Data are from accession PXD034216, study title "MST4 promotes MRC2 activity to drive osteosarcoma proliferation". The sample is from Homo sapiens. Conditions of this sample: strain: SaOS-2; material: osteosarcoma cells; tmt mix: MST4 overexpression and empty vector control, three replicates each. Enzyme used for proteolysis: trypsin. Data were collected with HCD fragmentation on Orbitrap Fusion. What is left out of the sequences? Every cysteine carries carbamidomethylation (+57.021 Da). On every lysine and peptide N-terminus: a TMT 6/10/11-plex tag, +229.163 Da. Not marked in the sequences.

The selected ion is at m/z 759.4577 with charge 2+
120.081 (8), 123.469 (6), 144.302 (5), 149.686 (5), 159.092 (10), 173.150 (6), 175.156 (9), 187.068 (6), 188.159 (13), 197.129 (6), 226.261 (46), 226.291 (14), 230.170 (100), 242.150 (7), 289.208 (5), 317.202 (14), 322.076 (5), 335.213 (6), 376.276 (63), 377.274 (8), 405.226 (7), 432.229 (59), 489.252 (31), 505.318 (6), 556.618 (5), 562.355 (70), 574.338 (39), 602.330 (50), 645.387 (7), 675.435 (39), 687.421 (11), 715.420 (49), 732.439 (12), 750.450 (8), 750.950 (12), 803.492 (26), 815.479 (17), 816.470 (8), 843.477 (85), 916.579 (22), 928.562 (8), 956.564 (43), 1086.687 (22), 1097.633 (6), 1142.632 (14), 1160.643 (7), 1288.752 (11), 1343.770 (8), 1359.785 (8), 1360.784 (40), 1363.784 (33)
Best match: SDGLLQLWK - very high
Modifications: only the fixed ones | Chemical formula: C65[13C]8H118N14[15N]2O18 | Theoretical neutral mass: 1516.9019 Da | Backbone bonds with an ion: 8 of 8 | Source protein: Pleckstrin homology-like domain family A member 1 (PHLDA1, Q8WV24) | Residues: 160-168 | Observed mass: 1516.901 Da
Assignments:
120.081 8 ?
123.469 6 ?
144.302 5 ?
149.686 5 ?
159.092 10 immonium W
173.150 6 ?
175.156 9 ?
187.068 6 ?
188.159 13 ?
197.129 6 ?
226.261 46 ?
226.291 14 ?
230.170 100 cleaved tag
242.150 7 int. LQ
289.208 5 a1+
317.202 14 b1+
322.076 5 ?
335.213 6 ?
376.276 63 y1+
377.274 8 ?
405.226 7 ?
432.229 59 b2+
489.252 31 b3+
505.318 6 ?
556.618 5 ?
562.355 70 y2+
574.338 39 a4+
602.330 50 b4+
645.387 7 ?
675.435 39 y3+
687.421 11 a5+
715.420 49 b5+
732.439 12 ?
750.450 8 parent-H2O++
750.950 12 parent-NH3++
803.492 26 y4+
815.479 17 a6+
816.470 8 ?
843.477 85 b6+
916.579 22 y5+
928.562 8 a7+
956.564 43 b7+
1086.687 22 y7+
1097.633 6 ?
1142.632 14 b8+
1160.643 7 ?
1288.752 11 ?
1343.770 8 ?
1359.785 8 ?
1360.784 40 ?
1363.784 33 ?